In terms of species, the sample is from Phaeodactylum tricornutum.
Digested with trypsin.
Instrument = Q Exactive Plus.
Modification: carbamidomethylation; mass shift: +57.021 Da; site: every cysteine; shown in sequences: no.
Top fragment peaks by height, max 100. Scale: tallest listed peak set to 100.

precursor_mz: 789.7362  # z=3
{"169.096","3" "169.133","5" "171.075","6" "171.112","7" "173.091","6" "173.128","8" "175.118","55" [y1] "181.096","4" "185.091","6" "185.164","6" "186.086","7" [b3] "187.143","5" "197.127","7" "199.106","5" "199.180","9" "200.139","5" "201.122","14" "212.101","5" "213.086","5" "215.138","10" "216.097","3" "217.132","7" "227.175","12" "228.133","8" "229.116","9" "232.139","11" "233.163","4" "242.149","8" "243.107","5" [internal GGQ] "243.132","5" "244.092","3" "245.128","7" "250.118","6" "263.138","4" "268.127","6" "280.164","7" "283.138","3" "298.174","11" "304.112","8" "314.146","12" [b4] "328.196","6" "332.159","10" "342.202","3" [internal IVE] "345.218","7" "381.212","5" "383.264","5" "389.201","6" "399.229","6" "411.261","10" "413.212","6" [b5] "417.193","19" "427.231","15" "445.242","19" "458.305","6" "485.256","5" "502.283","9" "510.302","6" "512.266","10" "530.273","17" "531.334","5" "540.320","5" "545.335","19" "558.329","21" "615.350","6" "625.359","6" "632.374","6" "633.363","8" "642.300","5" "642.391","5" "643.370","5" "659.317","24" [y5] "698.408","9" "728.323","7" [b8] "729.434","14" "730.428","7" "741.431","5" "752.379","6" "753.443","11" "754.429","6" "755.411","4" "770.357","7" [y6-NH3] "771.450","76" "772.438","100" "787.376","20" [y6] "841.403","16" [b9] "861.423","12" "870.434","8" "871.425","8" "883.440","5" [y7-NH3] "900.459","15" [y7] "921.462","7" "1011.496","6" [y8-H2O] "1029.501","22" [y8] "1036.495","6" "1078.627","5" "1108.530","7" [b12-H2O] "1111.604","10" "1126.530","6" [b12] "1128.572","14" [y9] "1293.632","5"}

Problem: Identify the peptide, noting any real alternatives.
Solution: AGGQVGEEIPTSIVEIQNQNQR
Probability: 0.99
Close rivals: nothing close

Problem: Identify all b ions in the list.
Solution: b3, b4, b5, b8, b9 and b12.

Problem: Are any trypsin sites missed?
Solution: No, none.

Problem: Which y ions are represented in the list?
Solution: y1, y5, y6, y7, y8 and y9.